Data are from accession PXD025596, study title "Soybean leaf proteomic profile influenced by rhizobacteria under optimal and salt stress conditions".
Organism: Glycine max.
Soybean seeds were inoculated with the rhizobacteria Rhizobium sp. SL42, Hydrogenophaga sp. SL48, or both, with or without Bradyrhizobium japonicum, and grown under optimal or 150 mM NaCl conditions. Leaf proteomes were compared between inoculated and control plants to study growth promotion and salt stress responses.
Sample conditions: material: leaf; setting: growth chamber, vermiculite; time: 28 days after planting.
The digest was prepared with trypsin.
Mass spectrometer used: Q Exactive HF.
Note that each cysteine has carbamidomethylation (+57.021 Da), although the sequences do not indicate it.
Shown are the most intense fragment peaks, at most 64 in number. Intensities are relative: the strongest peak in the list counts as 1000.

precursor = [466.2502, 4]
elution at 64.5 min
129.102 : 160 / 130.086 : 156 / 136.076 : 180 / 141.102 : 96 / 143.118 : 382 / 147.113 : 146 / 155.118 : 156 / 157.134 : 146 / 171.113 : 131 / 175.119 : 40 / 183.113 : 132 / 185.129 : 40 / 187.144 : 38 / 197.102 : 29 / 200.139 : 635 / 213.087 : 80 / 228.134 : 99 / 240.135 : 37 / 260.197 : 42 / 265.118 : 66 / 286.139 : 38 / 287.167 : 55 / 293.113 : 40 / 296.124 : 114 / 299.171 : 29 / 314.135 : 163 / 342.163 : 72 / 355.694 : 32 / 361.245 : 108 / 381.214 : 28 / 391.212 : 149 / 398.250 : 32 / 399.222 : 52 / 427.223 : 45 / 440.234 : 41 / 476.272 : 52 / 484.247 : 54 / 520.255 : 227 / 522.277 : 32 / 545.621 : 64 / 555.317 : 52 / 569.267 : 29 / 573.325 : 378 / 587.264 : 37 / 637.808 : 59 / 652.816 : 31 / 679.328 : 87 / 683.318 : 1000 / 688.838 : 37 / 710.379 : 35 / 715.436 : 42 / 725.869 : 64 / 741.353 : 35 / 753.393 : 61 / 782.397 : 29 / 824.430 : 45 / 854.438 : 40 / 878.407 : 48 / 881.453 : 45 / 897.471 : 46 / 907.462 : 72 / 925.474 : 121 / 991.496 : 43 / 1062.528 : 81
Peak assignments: 200.14 is a2, 573.33 is y5, 314.14 is internal PDT, 129.10 is y1-H2O, 130.09 is y1-NH3, 147.11 is y1, 296.12 is internal PDT-H2O, 361.25 is y3, 228.13 is b2, 725.87 is y13^2+, 545.62 is y15^3+, 287.17 is y5^2+, 484.25 is y13^3+, 476.27 is y4, 555.32 is y5-H2O, 260.20 is y2, 688.84 is y12-NH3^2+, 710.38 is y6, 355.69 is y6^2+, 398.25 is internal AIGR, 299.17 is b3
Ranked matches: {"NIAIGRPEEATHPDTLK": "confident, 99%"}
Modifications: none
Formula: C80H132N24O27
Monoisotopic mass: 1860.9694 Da
Precursor mass error: +1.2 ppm
Backbone bonds with an ion: 9 of 16
Neutral mass: 1860.972 Da
Residues whose order the peaks leave open: N1-I2, G5-T11